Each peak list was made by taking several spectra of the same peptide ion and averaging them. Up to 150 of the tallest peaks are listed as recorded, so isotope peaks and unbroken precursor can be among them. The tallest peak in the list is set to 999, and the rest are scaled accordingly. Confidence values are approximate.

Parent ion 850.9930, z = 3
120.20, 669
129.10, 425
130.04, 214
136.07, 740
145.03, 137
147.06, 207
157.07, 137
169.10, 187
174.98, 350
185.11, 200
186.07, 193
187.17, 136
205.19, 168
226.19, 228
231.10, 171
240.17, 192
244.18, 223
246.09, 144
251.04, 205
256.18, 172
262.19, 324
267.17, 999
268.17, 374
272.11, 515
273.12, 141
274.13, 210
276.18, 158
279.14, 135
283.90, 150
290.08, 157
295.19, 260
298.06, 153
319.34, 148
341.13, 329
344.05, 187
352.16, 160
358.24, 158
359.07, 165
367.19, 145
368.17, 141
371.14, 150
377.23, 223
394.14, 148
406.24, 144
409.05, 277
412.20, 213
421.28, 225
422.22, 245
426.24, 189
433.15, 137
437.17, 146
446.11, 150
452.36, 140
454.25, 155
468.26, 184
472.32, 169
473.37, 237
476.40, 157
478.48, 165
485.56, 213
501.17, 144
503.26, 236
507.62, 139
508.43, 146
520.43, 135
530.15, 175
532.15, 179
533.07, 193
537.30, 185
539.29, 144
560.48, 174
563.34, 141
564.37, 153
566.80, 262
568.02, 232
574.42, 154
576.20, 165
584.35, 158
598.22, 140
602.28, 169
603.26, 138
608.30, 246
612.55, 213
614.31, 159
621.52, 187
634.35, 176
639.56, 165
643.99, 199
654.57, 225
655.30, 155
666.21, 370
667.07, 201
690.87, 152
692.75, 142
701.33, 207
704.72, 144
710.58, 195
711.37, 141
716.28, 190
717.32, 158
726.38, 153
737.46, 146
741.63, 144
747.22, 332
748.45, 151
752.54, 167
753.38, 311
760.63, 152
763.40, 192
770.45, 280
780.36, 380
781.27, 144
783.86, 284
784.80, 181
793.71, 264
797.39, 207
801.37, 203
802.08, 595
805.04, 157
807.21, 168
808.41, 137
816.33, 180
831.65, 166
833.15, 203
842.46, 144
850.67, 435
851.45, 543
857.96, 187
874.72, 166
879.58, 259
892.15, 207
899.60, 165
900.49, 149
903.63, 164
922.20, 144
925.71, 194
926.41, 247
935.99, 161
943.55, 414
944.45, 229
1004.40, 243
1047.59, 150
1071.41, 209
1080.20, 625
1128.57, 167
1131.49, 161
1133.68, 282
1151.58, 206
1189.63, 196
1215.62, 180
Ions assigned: F immonium at 120.20, y1-H2O at 129.10, Y immonium at 136.07, y1 at 147.06, a2 at 267.17, b2 at 295.19, b3 at 352.16, y3 at 422.22, y4 at 537.30, b5 at 602.28, y10++ at 608.30, y5 or y11++ at 666.21, y12++ at 747.22, y19+++ at 753.38, y6 at 780.36, y6 M+1 at 781.27, y20+++ at 802.08, y13++ or b14++ at 805.04, y15++ at 892.15, y7 or b16++ at 943.55, y8 at 1071.41, y19-H3PO4++ at 1080.20, y9 at 1128.57, y10 at 1215.62
Possible peptides: {"FFGSYS(+79.97)SSDYDSGQYNEDM(+15.99)KK": "tentative", "FFGSYSSS(+79.97)DYDSGQYNEDM(+15.99)KK": "doubtful", "FFGSYSS(+79.97)SDYDSGQYNEDM(+15.99)KK": "doubtful", "FFGS(+79.97)YSSSDYDSGQYNEDM(+15.99)KK": "doubtful"}
The fragments leave the site open.

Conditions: The sample comes from Zea mays. Fragment ions were generated by HCD. Fragment masses are of low resolution, good to about 0.5 m/z.